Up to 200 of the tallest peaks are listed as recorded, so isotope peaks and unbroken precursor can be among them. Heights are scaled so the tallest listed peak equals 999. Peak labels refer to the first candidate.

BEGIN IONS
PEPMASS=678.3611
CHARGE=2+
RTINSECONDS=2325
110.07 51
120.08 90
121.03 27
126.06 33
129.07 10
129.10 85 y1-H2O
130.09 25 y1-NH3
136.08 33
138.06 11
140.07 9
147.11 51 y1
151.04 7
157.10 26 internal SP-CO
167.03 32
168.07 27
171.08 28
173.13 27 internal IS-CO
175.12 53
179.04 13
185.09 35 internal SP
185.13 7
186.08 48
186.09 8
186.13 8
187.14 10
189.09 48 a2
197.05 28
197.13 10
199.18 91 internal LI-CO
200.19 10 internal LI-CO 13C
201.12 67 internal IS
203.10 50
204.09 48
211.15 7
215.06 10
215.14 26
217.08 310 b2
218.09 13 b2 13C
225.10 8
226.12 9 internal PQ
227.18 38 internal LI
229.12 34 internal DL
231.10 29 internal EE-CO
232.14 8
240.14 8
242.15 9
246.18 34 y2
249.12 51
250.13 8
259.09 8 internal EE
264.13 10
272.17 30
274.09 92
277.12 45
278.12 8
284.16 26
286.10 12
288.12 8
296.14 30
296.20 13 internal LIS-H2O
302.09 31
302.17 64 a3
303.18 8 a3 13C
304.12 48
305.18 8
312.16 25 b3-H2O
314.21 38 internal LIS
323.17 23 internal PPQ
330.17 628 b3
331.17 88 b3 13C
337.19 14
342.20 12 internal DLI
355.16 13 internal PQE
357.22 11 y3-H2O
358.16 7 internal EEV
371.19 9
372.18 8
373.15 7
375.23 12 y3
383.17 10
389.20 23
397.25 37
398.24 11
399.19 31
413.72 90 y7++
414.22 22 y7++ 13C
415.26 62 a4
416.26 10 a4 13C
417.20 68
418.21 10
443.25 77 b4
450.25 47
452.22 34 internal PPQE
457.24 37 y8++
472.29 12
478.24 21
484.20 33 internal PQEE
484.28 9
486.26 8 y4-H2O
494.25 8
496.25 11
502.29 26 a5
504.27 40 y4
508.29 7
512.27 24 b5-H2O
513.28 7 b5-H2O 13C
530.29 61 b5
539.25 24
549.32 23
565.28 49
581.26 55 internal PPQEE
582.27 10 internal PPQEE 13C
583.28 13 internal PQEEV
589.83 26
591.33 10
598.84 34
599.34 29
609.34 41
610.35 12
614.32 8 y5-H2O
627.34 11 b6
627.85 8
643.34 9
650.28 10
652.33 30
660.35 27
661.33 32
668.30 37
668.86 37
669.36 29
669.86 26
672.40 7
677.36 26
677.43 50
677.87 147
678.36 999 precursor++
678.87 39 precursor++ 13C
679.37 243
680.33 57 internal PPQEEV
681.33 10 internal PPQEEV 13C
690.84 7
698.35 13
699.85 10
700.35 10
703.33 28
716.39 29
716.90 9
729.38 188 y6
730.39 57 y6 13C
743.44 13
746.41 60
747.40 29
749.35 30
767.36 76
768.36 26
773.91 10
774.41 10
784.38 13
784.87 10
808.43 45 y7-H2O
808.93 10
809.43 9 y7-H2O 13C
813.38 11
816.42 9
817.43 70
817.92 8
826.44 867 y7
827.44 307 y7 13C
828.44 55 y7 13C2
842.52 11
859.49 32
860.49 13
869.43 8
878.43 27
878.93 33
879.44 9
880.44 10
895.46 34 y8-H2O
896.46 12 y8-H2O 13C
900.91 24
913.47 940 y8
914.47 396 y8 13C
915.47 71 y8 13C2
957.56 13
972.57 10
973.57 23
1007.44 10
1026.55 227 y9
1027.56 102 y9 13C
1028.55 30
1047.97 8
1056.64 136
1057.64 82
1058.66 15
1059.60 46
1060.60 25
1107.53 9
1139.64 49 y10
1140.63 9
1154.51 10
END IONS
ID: TDLISPPQEEVK
P(correct): 99%
Modified residues: none | Matched intensity: 66% | Protein's organism: Homo sapiens

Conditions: The material is from Homo sapiens. For these spectra the fragmentation method was HCD.